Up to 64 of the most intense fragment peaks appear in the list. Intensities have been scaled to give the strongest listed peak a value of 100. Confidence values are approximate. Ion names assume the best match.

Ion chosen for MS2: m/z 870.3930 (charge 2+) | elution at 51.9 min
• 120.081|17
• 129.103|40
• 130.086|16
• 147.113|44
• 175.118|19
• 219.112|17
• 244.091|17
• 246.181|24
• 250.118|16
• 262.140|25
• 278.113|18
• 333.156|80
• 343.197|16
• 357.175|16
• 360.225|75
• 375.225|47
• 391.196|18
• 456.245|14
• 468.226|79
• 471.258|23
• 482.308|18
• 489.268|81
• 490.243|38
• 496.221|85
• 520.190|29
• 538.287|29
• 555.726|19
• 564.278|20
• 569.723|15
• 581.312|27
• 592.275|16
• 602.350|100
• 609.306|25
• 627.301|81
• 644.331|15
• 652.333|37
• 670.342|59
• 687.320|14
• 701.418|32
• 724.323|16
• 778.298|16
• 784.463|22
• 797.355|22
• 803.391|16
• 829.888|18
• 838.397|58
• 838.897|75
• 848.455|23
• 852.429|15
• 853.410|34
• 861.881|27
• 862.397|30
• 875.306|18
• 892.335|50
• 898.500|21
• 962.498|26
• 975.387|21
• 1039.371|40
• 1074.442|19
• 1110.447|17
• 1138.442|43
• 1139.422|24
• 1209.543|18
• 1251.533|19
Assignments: 120.081: immonium F, 129.103: y1-H2O, 130.086: y1-NH3, 147.113: y1, 219.112: b2, 244.091: internal EN, 246.181: y2, 343.197: y3-NH3, 357.175: internal LEN, 360.225: y3, 456.245: internal VLEN, 471.258: y4-H2O, 489.268: y4, 490.243: b4, 520.190: b8^2, 569.723: b9^2, 602.350: y5, 627.301: b5, 701.418: y6, 778.298: b6, 838.397: prec-CH4SO^2, 838.897: prec-CH4SO^2 isotope, 848.455: y7, 861.881: prec-NH3^2, 875.306: b7-NH3, 892.335: b7, 898.500: y8-CH4SO, 962.498: y8, 1039.371: b8, 1074.442: b9-CH4SO, 1110.447: a9, 1138.442: b9, 1251.533: b10
Likeliest peptide: AFDRHC[Trioxidation]NM[Oxidation]VLENVK
Confidence: 90%
Modified residues: trioxidation on C6 and oxidation on M8
Chemical formula: C71H114N22O25S2
Monoisotopic mass: 1738.7767 Da
Share of listed intensity explained: 56%
Backbone bonds with an ion: 11 of 13
Species: Homo sapiens
Neutral mass: 1738.771 Da
Stretches of unproven order: A1-F2, D3-R4

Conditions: The biological source of the sample is Homo sapiens. The sample: material: cells; extract: anti-Flag immunoprecipitation. Protein digestion was performed with trypsin. These are HCD spectra acquired on Q Exactive HF.